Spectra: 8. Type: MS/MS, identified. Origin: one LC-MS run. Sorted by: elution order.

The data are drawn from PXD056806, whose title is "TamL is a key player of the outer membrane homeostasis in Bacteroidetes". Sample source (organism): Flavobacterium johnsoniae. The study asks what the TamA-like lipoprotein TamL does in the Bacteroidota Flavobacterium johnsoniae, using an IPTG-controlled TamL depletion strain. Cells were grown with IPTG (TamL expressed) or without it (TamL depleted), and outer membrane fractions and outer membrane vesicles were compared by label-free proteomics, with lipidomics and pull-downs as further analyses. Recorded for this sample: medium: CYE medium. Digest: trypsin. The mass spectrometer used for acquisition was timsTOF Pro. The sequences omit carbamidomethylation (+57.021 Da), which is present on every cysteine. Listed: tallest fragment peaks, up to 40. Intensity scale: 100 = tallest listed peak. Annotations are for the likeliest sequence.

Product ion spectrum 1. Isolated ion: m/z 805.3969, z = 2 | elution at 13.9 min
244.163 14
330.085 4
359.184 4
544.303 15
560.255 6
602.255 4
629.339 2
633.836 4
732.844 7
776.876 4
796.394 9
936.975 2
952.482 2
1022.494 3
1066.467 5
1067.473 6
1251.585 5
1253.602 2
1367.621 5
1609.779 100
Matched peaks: y_2 (244.163) | y_5 (544.303) | y_15²⁺ (776.876) | b_11 (1066.467) | b_13 (1251.585)
Best match: GTADAGEHIVDGKDPK [0.90]
Chemical formula: C67H108N20O26
Bond coverage: 4 of 15

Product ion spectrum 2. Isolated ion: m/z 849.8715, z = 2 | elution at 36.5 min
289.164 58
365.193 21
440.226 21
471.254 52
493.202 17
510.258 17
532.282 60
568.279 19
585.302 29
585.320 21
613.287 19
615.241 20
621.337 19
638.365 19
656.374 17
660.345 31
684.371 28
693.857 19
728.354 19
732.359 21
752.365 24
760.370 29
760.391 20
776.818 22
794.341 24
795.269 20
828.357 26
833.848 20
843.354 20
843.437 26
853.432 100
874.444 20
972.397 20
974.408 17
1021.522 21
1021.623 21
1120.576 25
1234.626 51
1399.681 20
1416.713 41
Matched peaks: b_3 (365.193) | y_4 (510.258) | b_13²⁺ (776.818) | y_7 (843.354) | y_8 (974.408)
Best match: LHNMQTMDSMAEYK [0.90]
Chemical formula: C70H111N19O24S3
Bond coverage: 5 of 13

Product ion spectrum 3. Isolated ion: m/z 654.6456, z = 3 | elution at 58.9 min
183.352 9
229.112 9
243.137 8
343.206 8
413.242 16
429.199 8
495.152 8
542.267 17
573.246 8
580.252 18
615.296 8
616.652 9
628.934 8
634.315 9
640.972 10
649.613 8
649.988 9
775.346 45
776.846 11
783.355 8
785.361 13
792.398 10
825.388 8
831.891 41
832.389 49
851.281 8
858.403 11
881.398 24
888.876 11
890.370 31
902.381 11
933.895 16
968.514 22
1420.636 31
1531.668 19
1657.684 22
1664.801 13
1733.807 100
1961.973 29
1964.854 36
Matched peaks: b_4 (413.242) | y_12²⁺ (775.346) | y_13²⁺ (831.891) | y_13²⁺ iso1 (832.389) | y_14-H2O²⁺ (858.403) | y_7 (881.398) | y_11 (1420.636) | y_12-H2O (1531.668) | y_14 (1733.807)
Best match: DLALEVYNYCSEETKK [0.90]
Chemical formula: C85H132N20O31S
Bond coverage: 5 of 15

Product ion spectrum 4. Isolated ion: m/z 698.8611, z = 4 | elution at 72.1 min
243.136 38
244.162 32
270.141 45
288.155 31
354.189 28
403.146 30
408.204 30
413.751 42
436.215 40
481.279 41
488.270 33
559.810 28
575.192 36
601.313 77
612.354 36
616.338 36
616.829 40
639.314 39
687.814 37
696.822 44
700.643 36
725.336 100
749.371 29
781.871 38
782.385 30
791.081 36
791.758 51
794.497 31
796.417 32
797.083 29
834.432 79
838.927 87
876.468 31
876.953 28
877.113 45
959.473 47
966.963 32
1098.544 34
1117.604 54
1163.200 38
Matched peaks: y_2 (244.162) | SDAE internal (403.146) | y_11²⁺ (639.314) | y_12-H2O²⁺ (687.814) | y_12²⁺ (696.822) | y_13²⁺ (725.336) | y_14²⁺ (781.871) | y_21³⁺ (796.417) | y_23³⁺ (877.113) | b_17²⁺ (959.473) | b_9 (1117.604)
Best match: YEIQVNKLEILGDSDAEKFPMQPK [0.90]
Chemical formula: C125H198N30O40S
Bond coverage: 9 of 23

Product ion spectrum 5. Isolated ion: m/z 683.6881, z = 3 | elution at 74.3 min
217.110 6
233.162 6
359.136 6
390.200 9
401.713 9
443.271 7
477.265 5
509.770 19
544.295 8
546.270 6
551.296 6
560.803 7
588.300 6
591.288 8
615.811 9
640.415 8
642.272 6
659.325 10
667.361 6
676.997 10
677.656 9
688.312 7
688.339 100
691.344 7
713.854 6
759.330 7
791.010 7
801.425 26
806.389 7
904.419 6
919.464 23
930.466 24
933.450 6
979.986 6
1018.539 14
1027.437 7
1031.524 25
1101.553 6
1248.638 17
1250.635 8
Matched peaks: PCT internal (359.136) | b_9²⁺ (509.770) | b_10-H2O²⁺ (551.296) | y_5 (591.288) | b_11-H2O²⁺ (615.811) | b_6 (659.325) | y_6 (688.339) | y_7 (801.425) | b_7 (806.389) | b_8 (919.464) | y_8 (930.466) | b_9 (1018.539) | y_9 (1031.524) | b_11 (1248.638)
Best match: TKPCTAFIVTEIPDFGPR [0.90]
Chemical formula: C93H145N23O27S
Bond coverage: 8 of 17

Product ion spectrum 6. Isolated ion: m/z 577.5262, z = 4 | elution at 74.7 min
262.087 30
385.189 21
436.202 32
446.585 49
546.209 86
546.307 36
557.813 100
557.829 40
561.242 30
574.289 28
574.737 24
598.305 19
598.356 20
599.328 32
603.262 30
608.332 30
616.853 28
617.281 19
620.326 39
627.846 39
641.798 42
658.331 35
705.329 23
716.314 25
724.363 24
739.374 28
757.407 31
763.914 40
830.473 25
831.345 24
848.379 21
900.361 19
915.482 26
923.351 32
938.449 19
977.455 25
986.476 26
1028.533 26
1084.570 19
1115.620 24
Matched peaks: b_4 (546.209) | y_9²⁺ (557.813) | y_10-H2O²⁺ (599.328) | y_10²⁺ (608.332) | b_6 (716.314) | b_7 (831.345)
Best match: HNMYVADCTTPANFFHLLR [0.90]
Chemical formula: C103H151N29O28S2
Bond coverage: 5 of 18

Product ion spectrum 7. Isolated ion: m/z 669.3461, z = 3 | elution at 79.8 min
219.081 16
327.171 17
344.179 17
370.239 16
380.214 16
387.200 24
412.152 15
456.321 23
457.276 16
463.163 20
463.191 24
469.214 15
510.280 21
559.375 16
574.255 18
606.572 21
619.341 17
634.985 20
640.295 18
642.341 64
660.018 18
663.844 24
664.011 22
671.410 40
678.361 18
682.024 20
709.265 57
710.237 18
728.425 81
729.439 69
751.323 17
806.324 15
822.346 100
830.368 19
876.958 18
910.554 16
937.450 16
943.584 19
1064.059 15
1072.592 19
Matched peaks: a_2 (219.081) | LET internal (344.179) | y_4 (456.321) | b_4-H2O (463.163) | FSNN internal (463.191) | y_6 (671.410) | b_6 (709.265) | y_7 (728.425) | b_7 (822.346)
Best match: MDFSNNILETIGNTPLVK [0.90]
Chemical formula: C88H144N22O29S
Bond coverage: 5 of 17

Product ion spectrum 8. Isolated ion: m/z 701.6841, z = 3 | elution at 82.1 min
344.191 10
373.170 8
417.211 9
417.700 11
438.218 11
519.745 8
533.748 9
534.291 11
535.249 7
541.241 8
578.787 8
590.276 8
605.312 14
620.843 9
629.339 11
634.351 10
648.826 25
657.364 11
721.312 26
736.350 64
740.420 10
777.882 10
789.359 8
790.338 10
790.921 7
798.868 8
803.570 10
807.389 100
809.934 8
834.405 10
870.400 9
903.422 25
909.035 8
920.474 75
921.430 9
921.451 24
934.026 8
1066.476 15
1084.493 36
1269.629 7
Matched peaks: SGLD internal (373.170) | b_6 (535.249) | y_5 (605.312) | b_8 (721.312) | y_6 (736.350) | y_7 (807.389) | b_9 (834.405) | b_10-H2O (903.422) | y_8 (920.474) | b_10 (921.430) | b_11-H2O (1066.476) | b_11 (1084.493) | y_11 (1269.629)
Best match: YGGSGLDAISYVIAMEEISK [0.90]
Chemical formula: C93H147N21O32S
Bond coverage: 9 of 19